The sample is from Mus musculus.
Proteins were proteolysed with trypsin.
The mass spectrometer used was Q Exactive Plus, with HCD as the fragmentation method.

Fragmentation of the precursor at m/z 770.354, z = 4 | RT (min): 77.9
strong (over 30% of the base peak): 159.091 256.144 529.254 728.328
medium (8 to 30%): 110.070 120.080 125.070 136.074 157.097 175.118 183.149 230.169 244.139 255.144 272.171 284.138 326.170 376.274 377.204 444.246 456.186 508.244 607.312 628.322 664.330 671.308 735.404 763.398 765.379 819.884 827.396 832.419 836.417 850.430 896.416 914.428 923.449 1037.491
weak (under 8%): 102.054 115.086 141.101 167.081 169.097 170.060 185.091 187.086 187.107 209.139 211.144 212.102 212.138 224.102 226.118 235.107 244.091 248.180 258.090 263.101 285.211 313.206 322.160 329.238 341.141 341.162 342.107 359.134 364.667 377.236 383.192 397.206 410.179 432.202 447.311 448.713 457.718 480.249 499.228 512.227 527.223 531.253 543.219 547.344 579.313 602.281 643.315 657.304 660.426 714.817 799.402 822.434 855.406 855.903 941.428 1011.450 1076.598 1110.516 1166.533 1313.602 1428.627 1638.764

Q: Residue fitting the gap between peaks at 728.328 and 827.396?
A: Gap: 99.068 | Match: valine (V) | Residue mass: 99.068

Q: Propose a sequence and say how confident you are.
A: (+229.16)-M(+15.99)MYGVSPWGDAPIDFENSAHVPC(+57.02)PR (prob. 90%); or (+229.16)-MM(+15.99)YGVSPWGDAPIDFENSAHVPC(+57.02)PR (prob. 5%)
Positional isomers that this scan does not fully resolve.

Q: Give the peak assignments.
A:
102.054,immonium E
110.070,immonium H
120.080,immonium F
136.074,immonium Y
141.101,AP-CO internal
157.097,GV internal
159.091,immonium W
167.081,SP-H2O internal
169.097,AP internal
175.118,y1
183.149,PI-CO internal
185.091,SP internal
187.107,VS internal
211.144,PI internal
230.169,intact tag
235.107,DF-CO internal
244.091,EN internal
255.144,y2-NH3
256.144,PW-CO internal
258.090,PC(+57.02) internal
263.101,DF internal
272.171,y2
284.138,PW internal
326.170,PID internal
341.162,PWG internal
359.134,WGD internal
377.204,b1
383.192,y6++
397.206,DAPI internal
410.179,NSAH internal
432.202,y3
444.246,b2-CH4SO
456.186,PWGD internal
480.249,a2
508.244,b2
512.227,y4-NH3
527.223,PWGDA internal
529.254,y4
602.281,PIDFE internal
607.312,b3-CH4SO
628.322,y5
643.315,a3
657.304,y11++
664.330,b4-CH4SO
671.308,b3
714.817,y12++
728.328,b4
763.398,b5-CH4SO
765.379,y6
799.402,a5
819.884,y14++
827.396,b5
836.417,y7
850.430,b6-CH4SO
855.406,y15++
855.903,y15++ iso1
896.416,b6-H2O
914.428,b6
923.449,y8
941.428,y17++
1037.491,y9
1166.533,y10
1313.602,y11
1428.627,y12
1638.764,y14

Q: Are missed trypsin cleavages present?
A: The peptide contains none.

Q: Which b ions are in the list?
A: b1, b2, b3, b4, b5 and b6.